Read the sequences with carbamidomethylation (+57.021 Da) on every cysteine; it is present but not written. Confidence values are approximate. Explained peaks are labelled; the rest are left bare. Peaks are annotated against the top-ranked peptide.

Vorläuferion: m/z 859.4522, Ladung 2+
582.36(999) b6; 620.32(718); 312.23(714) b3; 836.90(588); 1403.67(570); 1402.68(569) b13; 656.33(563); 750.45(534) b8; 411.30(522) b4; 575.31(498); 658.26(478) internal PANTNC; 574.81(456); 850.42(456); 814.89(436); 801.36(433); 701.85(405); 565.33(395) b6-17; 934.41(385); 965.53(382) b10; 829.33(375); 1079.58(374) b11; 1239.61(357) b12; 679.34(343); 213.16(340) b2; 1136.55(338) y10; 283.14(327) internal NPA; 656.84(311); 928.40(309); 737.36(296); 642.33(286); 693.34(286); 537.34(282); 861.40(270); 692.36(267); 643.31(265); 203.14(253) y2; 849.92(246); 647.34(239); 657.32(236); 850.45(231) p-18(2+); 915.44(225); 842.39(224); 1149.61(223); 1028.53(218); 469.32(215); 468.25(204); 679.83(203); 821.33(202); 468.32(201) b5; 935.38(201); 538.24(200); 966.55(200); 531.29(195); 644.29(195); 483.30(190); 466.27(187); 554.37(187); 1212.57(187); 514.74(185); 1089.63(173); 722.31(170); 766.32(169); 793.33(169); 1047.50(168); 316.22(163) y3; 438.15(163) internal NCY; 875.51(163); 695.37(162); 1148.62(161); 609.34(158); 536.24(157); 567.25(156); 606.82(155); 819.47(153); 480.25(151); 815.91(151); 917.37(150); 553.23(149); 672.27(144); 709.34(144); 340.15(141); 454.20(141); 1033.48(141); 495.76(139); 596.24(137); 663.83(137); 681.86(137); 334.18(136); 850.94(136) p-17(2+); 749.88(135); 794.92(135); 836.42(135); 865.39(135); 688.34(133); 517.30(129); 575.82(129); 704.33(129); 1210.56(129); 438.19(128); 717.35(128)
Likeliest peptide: VLVVGNPANTNCYILA
Estimated confidence: very strong, 99%
Mods: only the fixed ones
Molecular formula: C76H124N20O23S
Calculated monoisotopic mass: 1716.8869 Da
Backbone bonds with an ion: 11 of 15
Neutral mass: 1716.890 Da

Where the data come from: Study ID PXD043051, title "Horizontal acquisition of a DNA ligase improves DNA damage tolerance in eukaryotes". The sample was taken from Adineta vaga. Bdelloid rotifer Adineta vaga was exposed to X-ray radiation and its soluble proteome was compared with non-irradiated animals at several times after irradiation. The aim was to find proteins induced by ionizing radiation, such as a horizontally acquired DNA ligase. Recorded for this sample: material: whole animal soluble protein extract. The proteins had been digested by trypsin. Note that the instrument was timsTOF Pro.